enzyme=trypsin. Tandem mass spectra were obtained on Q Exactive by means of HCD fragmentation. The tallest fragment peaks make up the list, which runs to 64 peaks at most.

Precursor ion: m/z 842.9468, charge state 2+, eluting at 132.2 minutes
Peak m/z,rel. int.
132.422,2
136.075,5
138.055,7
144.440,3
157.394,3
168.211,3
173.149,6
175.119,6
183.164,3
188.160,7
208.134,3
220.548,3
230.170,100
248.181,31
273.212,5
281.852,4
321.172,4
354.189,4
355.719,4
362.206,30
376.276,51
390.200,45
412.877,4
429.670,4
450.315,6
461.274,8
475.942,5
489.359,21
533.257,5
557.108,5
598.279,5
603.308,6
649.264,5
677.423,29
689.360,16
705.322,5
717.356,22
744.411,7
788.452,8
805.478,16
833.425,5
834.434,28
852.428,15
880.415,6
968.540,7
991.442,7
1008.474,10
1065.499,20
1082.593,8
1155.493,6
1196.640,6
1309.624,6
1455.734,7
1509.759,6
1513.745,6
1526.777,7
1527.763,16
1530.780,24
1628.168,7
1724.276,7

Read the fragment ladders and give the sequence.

Precursor m/z 842.9468, charge 2+, neutral mass 1683.879 Da.

The y ions, taken from the C-terminus, build up from water plus a proton (19.018):
y1 376.276: +357.258 = K(+229.16)
y2 489.359: +113.083 = L/I
y4 677.423: +188.064 = maybe G + M, or S + T; order not shown
y5 805.478: +128.055 = Q
y6 968.540: +163.062 = Y
y7 1082.593: +114.053 = N
y8 1196.640: +114.047 = N
What is left from the last y ion to MH+: 488.25 = maybe C(+57.02) + V, or M + Q, after taking off the terminal +229.16; order not shown

b ions in order from the N-terminus, measured from a proton (1.007):
b1 390.200: +389.193 = C(+57.02) with the terminal +229.16
b3 603.308: +213.108 = maybe G + R, or N + V; order not shown
b4 717.356: +114.048 = N
b5 880.415: +163.059 = Y
b6 1008.474: +128.059 = Q
b7 1065.499: +57.025 = G
b9 1309.624: +244.125 = maybe F + P, or L/I + M; order not shown
Beyond the last b ion, up to the whole peptide (MH+, less water): 357.25 = K(+229.16)

From b 390.200, y 1196.640 and the neutral mass: 99.05 = V
From b 1065.499, y 489.359 and the neutral mass: 131.04 = M

Match: (tmt)-C(cam)VNNYQGMLK(tmt), calculated mass 1683.884 Da. Caveat: nothing in these steps tells L from I.

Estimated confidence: very high, 99%
Assignments: imm. Y 136.075, whole tag 230.170, a1 362.206, y1 376.276, b1 390.200, a2 461.274, y2 489.359, b3 603.308, y4 677.423, a4 689.360, b4 717.356, y5-NH3 788.452, y5 805.478, precursor-NH3++ 834.434, a5 852.428, b5 880.415, y6 968.540, b6-NH3 991.442, b6 1008.474, b7 1065.499, y7 1082.593, y8 1196.640, b9 1309.624